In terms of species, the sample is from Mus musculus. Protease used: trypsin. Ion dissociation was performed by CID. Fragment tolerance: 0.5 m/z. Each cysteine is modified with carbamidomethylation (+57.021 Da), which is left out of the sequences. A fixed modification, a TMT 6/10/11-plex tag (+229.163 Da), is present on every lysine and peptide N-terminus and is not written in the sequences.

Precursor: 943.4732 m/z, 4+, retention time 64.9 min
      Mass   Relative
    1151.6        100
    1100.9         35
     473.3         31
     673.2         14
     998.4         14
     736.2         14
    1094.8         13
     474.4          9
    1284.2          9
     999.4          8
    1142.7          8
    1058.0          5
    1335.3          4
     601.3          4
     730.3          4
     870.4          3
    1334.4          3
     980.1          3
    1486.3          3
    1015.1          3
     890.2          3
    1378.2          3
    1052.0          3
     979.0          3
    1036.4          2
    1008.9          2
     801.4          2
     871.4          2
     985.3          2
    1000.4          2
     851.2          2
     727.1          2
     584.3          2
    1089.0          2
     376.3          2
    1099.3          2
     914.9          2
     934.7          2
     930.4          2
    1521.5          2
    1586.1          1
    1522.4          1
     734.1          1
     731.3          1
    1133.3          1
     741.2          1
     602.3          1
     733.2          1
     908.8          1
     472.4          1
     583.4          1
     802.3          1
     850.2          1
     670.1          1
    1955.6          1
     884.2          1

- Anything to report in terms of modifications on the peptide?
  Negative.

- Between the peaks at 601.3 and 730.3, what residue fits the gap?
  The residue matching the gap of 129.0 is glutamate (E), residue mass 129.0.

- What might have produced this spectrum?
  LAEGEEEKPEEQENETPPATSSEAEQPK
Est. probability: 0.99
Not ruled out: -

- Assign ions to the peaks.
  y2 +PK (473.3); y3 +Q (601.3); y4 +E (730.3); y5 +A (801.4); y12^2 (736.2); y14^2 +ET (851.2); y23^3 (1015.1); y24^3 +E (1058.0); b8^2 (673.2); b13^2 (979.0); b20^2 (1334.4); y18^2 or b15^2 (1100.9); y2 M+1 (474.4); y3 M+1 (602.3); y4 M+1 (731.3); y5 M+1 (802.3)